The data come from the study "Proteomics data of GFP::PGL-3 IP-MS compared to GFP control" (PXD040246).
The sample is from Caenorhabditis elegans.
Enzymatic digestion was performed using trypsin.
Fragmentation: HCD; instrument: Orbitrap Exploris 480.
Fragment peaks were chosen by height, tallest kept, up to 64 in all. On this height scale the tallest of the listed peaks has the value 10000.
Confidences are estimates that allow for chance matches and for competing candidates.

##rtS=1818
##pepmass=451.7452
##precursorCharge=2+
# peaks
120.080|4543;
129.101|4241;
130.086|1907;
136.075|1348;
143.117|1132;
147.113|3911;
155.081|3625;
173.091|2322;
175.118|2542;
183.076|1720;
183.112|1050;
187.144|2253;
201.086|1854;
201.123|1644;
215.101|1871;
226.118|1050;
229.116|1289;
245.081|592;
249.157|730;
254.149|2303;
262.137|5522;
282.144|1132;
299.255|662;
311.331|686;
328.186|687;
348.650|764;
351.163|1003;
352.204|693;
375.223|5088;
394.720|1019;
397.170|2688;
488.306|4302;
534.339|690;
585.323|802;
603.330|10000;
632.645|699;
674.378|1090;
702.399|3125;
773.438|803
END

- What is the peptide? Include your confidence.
  EAVDLLDK
Confidence: near certain, 99%

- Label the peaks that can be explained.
  y1-H2O 129.101
y1-NH3 130.086
y1 147.113
a2 173.091
b2-H2O 183.076
b2 201.086
internal DL-CO 201.123
internal VD 215.101
internal DL 229.116
y2 262.137
b3-H2O 282.144
internal VDL 328.186
y3 375.223
b4-H2O 397.170
y4 488.306
y5-H2O 585.323
y5 603.330
y6 702.399
y7 773.438

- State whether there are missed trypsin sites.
  Count: 0.